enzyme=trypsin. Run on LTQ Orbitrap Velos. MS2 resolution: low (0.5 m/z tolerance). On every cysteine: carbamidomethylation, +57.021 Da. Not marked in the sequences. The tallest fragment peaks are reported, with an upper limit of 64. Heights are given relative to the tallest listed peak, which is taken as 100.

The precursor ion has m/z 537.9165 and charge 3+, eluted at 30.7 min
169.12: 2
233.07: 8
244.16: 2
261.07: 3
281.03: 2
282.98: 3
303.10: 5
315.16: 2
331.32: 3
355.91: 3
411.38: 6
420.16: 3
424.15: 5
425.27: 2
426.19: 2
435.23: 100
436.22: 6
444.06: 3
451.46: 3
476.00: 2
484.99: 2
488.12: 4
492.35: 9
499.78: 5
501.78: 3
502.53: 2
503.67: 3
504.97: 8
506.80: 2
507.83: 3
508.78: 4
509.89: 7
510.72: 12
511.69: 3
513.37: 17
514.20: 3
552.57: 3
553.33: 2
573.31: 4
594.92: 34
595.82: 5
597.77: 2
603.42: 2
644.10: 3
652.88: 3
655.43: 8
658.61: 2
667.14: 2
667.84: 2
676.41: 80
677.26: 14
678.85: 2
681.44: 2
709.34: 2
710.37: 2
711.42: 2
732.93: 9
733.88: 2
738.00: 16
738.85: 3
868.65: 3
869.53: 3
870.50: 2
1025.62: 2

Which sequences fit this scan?
M(+15.99)LYYGEEHELSPK
ID confidence: secure

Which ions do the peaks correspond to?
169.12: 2 none
233.07: 8 a2
244.16: 2 y2
261.07: 3 b2
281.03: 2 none
282.98: 3 none
303.10: 5 none
315.16: 2 none
331.32: 3 y3
355.91: 3 y6^2
411.38: 6 none
420.16: 3 y7^2
424.15: 5 b3
425.27: 2 b3+i
426.19: 2 none
435.23: 100 none
436.22: 6 none
444.06: 3 none
451.46: 3 none
476.00: 2 none
484.99: 2 none
488.12: 4 none
492.35: 9 none
499.78: 5 none
501.78: 3 none
502.53: 2 none
503.67: 3 none
504.97: 8 none
506.80: 2 none
507.83: 3 none
508.78: 4 none
509.89: 7 none
510.72: 12 none
511.69: 3 none
513.37: 17 y9^2
514.20: 3 none
552.57: 3 none
553.33: 2 none
573.31: 4 y5
594.92: 34 y10^2
595.82: 5 none
597.77: 2 none
603.42: 2 none
644.10: 3 b5
652.88: 3 none
655.43: 8 none
658.61: 2 none
667.14: 2 none
667.84: 2 none
676.41: 80 y11^2
677.26: 14 none
678.85: 2 none
681.44: 2 none
709.34: 2 none
710.37: 2 y6
711.42: 2 none
732.93: 9 y12^2
733.88: 2 none
738.00: 16 none
738.85: 3 none
868.65: 3 none
869.53: 3 none
870.50: 2 none
1025.62: 2 none

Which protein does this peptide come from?
Laminin subunit alpha-4 (LAMA4, Q16363), residues 402 to 414.

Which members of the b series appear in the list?
b2, b3 and b5.

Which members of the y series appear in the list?
y2, y3, y5, y6, y7, y9, y10, y11 and y12.

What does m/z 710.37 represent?
The ion at m/z 710.37 is y6, corresponding to the last 6 residues (HELSPK), charge 1+.